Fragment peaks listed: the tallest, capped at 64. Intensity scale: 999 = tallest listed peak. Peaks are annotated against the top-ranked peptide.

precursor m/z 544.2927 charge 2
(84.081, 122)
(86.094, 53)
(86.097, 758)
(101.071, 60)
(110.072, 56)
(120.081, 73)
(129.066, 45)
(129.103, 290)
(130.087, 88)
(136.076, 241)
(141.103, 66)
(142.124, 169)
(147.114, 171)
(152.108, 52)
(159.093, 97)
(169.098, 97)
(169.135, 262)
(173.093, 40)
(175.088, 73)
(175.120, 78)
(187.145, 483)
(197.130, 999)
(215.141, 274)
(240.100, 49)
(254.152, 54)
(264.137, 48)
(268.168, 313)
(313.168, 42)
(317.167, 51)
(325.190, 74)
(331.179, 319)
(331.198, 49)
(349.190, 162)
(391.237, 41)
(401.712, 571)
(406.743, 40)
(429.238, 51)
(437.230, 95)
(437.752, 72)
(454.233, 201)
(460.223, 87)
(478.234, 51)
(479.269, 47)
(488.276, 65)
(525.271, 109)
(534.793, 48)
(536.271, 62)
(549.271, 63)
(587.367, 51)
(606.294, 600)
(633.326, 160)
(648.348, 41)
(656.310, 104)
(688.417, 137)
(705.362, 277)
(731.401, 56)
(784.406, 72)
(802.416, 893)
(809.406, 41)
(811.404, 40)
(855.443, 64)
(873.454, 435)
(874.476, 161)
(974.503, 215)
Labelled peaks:
ion	m/z
immonium K-NH3	84.081
immonium L/I	86.097
internal GA-CO	101.071
internal GA	129.066
y1-H2O	129.103
y1-NH3	130.087
internal AP-CO	141.103
y1	147.114
immonium W	159.093
internal AP	169.098
internal TA	173.093
a2	187.145
b2-H2O	197.130
b2	215.141
internal PVG	254.152
b3-H2O	268.168
internal APVG	325.190
y2-H2O	331.179
y2	349.190
y7++	401.712
y8++	437.230
internal PVGAE	454.233
y3-H2O	460.223
y3	478.234
y4	549.271
y5	606.294
internal PVGAEW(ox)	656.310
y6	705.362
y7-H2O	784.406
y7	802.416
y8-H2O	855.443
y8	873.454
y9	974.503
Assignment: ITAPVGAEW(ox)K, 0.90
PTMs: oxidation on W9
Molecular formula: C50H78N12O15
Calculated mass: 1086.5710 Da
Precursor mass error: -0.1 ppm
Matched intensity: 77%
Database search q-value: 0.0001
Taxon: Prevotella intermedia
Neutral mass: 1086.571 Da
Stretches of unproven order: none

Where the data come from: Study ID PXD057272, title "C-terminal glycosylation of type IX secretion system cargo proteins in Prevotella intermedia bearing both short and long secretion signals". The sample originates from Prevotella intermedia ATCC 25611 = DSM 20706. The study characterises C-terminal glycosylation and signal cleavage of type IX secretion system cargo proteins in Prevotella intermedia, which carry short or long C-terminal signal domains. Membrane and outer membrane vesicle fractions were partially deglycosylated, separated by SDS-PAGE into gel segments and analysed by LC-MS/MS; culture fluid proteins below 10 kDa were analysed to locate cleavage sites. Recorded for this sample: strain: ATCC 25611; medium: brain-heart infusion and tryptic soy broth with hemin, vitamin K and cysteine; time: 24 h growth. Enzyme: trypsin. Mass spectrometer used: Orbitrap Fusion Lumos.